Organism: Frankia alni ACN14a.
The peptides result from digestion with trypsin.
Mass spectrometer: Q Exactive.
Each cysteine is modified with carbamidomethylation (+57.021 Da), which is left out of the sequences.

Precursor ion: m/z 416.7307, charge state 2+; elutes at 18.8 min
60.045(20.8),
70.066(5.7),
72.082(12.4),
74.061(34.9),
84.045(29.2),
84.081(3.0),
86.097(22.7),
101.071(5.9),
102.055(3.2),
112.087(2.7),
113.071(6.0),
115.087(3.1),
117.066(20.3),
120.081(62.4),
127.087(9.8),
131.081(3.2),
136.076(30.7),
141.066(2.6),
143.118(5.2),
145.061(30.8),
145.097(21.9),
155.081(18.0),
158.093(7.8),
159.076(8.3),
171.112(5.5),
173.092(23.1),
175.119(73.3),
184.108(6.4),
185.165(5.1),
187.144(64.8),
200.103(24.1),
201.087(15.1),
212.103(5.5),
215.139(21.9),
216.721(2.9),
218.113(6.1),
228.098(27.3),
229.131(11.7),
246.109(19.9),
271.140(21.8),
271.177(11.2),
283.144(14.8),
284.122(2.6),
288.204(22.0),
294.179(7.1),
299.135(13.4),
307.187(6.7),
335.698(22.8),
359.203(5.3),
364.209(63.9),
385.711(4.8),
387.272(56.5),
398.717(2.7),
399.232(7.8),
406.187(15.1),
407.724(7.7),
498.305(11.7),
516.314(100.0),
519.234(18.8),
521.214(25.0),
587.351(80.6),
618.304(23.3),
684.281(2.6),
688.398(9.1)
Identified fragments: 60.045 [a1] | 72.082 [imm. V] | 74.061 [imm. T] | 84.045 [imm. E-H2O] | 86.097 [imm. L/I] | 102.055 [imm. E] | 112.087 [imm. R-NH3] | 117.066 [a2] | 131.081 [internal GT-CO] | 141.066 [internal GT-H2O] | 145.061 [b2] | 145.097 [internal TA-CO] | 155.081 [internal TA-H2O] | 158.093 [y1-NH3] | 159.076 [internal GT] | 173.092 [internal TA] | 175.119 [y1] | 201.087 [internal AE] | 218.113 [a3] | 228.098 [b3-H2O] | 246.109 [b3] | 271.177 [y2-NH3] | 288.204 [y2] | 294.179 [y5++] | 299.135 [b4-H2O] | 335.698 [y6-H2O++] | 364.209 [y7-H2O++] | 387.272 [y3] | 407.724 [precursor-H2O++] | 498.305 [y4-H2O] | 516.314 [y4] | 587.351 [y5] | 688.398 [y6]
Proposed peptide: SGTAEVLR
How sure: 99%
Modified residues: none; Calculated monoisotopic mass: 831.4450 Da; Precursor mass error: +2.2 ppm; Matched intensity: 65%; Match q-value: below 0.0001; Protein: Chaperone protein HtpG (htpG, Q0RIP0); Protein positions: 105-112; Precursor neutral mass: 831.447 Da; Stretches of unproven order: S1-G2